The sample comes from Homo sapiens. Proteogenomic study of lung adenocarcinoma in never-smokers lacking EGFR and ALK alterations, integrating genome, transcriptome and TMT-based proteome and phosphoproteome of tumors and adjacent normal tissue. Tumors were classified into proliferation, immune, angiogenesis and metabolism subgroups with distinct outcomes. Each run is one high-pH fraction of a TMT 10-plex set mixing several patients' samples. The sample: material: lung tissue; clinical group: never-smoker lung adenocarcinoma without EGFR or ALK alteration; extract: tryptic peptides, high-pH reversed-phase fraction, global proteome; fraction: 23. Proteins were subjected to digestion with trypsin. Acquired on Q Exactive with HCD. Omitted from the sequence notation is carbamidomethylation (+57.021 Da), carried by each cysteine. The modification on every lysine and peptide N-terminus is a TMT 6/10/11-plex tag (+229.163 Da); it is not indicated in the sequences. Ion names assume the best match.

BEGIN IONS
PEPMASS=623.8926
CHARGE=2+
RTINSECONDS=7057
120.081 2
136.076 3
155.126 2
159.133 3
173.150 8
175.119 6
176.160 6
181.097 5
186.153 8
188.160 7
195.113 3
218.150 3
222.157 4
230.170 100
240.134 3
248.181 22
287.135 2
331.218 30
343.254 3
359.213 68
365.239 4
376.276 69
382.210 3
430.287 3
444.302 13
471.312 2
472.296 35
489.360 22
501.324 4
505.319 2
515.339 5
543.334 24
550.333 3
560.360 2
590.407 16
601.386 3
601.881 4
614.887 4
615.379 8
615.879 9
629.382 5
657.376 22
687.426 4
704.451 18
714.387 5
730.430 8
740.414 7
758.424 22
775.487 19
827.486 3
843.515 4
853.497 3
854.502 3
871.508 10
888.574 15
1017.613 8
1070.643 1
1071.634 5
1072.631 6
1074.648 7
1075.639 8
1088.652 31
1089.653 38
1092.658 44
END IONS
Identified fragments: {"tag ion": 230.170, "int(ANT)": 287.135, "a1": 331.218, "b1": 359.213, "y1": 376.276, "a2": 444.302, "b2": 472.296, "y2": 489.360, "a3": 515.339, "b3": 543.334, "y3": 590.407, "precursor-H2O^2": 614.887, "precursor-NH3^2": 615.379, "precursor-NH3^2 13C": 615.879, "a4": 629.382, "b4": 657.376, "y4-NH3": 687.426, "y4": 704.451, "a5": 730.430, "b5-H2O": 740.414, "b5": 758.424, "y5": 775.487, "a6": 843.515, "b6-H2O": 853.497, "b6-H2O 13C": 854.502, "b6": 871.508, "y6": 888.574}
ID: ELANTIK
Reliability: 99%
Other candidates: none
Elemental formula: C50[13C]8H101N11[15N]2O16
Intensity explained: 67%
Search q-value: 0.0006
Measured neutral mass: 1245.771 Da